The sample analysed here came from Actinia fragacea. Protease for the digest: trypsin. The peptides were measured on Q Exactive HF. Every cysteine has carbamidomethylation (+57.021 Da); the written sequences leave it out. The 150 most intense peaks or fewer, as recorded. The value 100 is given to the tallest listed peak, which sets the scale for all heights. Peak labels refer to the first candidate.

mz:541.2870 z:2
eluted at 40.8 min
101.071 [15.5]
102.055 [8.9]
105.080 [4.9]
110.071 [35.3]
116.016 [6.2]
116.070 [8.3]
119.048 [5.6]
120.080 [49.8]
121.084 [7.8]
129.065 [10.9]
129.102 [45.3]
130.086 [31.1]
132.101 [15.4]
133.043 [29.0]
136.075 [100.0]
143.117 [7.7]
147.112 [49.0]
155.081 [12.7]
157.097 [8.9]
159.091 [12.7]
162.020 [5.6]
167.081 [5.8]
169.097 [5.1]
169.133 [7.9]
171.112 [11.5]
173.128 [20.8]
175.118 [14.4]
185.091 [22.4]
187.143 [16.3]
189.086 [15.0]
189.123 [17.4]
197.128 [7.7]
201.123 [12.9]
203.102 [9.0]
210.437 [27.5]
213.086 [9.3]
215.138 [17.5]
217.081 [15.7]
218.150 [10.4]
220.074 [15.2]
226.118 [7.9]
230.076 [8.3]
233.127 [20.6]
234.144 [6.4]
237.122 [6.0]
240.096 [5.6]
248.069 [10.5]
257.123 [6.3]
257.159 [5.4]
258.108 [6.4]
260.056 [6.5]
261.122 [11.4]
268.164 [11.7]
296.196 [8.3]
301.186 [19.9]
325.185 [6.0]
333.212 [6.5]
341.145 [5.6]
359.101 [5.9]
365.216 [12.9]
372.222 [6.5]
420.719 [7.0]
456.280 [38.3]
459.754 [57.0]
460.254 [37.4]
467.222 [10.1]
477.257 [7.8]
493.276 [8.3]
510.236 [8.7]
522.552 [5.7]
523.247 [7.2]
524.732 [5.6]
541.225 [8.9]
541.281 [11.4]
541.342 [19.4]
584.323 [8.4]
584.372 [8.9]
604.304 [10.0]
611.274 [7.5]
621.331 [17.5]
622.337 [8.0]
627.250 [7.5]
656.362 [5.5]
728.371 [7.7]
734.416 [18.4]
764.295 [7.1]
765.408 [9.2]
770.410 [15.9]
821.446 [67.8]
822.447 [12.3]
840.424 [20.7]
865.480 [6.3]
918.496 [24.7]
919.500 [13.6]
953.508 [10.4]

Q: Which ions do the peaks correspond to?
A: 101.071 -> immonium Q | 120.080 -> immonium F | 121.084 -> immonium F+i | 129.102 -> y1-H2O | 130.086 -> y1-NH3 | 136.075 -> immonium Y | 147.112 -> y1 | 201.123 -> y2-NH3 | 218.150 -> y2 | 233.127 -> a2 | 261.122 -> b2 | 365.216 -> y3 | 459.754 -> y8^2 | 460.254 -> y8^2+i | 493.276 -> y4 | 541.281 -> precursor^2 | 604.304 -> y5-NH3 | 621.331 -> y5 | 622.337 -> y5+i | 734.416 -> y6 | 821.446 -> y7 | 822.447 -> y7+i | 918.496 -> y8 | 919.500 -> y8+i

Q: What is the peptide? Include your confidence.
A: YPSIQQFAK [99%]